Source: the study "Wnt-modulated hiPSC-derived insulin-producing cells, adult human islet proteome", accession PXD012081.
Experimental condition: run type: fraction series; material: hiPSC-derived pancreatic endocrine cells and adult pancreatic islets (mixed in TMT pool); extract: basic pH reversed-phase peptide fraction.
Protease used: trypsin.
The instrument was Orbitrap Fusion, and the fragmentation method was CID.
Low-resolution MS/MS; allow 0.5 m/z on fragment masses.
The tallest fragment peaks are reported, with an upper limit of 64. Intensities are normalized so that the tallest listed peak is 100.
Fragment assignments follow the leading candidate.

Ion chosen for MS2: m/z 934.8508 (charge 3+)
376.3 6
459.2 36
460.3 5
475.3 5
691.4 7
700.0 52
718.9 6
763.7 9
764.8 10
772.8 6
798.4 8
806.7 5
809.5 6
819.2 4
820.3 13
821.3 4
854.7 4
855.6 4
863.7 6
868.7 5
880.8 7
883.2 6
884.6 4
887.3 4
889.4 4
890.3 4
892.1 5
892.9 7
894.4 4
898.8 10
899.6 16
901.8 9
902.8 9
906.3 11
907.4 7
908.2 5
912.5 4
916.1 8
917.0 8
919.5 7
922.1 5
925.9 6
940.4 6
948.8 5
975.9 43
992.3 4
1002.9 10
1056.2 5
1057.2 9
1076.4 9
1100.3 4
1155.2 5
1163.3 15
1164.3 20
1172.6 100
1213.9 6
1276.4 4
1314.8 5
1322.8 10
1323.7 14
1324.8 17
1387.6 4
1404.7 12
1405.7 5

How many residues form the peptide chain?
Residues: 20.

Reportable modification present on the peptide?
Yes, modified as follows: a TMT 6/10/11-plex tag on the N-terminus, a TMT 6/10/11-plex tag on K7 and a TMT 6/10/11-plex tag on K20.

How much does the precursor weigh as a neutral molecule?
Mass (neutral) 2801.531 Da, computed as (m/z − 1.00728) × 3.

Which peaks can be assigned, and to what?
y(1) = 376.3, y(2) = 475.3, y(4) = 691.4, y(5) = 819.2, y(6) = 906.3, y(8) = 1076.4, y(9) = 1163.3, y(11) = 1404.7, y(14)++ = 1002.9, y(17)++ = 1172.6, b(3) = 459.2, b(6) = 798.4, b(9)++ = 700.0, b(10)++ = 763.7, b(11)++ = 820.3, b(15)++ = 992.3, b(19)++ = 1213.9, y(6)-NH3 = 889.4, b(18)++ or y(17)-NH3++ = 1164.3, b(3) isotope = 460.3, y(6) isotope = 907.4, y(11) isotope = 1405.7

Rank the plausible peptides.
[TMT6plex]-GGDPLEK[TMT6plex]QDQISGLSQSEVK[TMT6plex]
Confidence: 99%

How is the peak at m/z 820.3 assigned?
That's b(11)++ at m/z 820.3, in other words the first 11 residues (GGDPLEKQDQI), charge 2+.